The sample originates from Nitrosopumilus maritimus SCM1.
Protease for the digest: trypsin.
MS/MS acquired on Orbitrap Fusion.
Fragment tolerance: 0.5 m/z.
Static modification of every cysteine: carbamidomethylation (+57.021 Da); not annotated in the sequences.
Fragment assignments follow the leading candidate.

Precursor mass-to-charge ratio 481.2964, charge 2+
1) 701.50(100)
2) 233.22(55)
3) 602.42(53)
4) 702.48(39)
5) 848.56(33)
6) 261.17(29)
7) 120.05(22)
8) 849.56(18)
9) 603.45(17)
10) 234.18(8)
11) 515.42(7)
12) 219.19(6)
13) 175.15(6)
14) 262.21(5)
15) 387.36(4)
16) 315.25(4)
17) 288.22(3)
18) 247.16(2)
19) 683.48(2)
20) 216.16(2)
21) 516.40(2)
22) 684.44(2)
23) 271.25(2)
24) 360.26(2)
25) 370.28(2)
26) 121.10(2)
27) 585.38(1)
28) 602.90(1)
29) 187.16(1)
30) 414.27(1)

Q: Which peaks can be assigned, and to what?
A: {"175.15": "y1 +R", "288.22": "y2 +L", "387.36": "y3 +V", "515.42": "y4 +Q", "602.42": "y5 +S", "701.50": "y6 +V", "848.56": "y7 +F", "261.17": "b2 +IF", "360.26": "b3 +V", "683.48": "y6-18", "233.22": "a2", "120.05": "Imm-F", "516.40": "y4 iso1", "702.48": "y6 iso1", "849.56": "y7 iso1"}

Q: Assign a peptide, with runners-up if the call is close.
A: IFVSQVLR 99%

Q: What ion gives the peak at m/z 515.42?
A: The m/z 515.42 peak is y4, meaning the last 4 residues (QVLR), charge 1+.

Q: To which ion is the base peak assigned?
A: The ion y6 gives the peak at m/z 701.50; it corresponds to the last 6 residues (VSQVLR), charge 1+.

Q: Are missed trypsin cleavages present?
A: None present.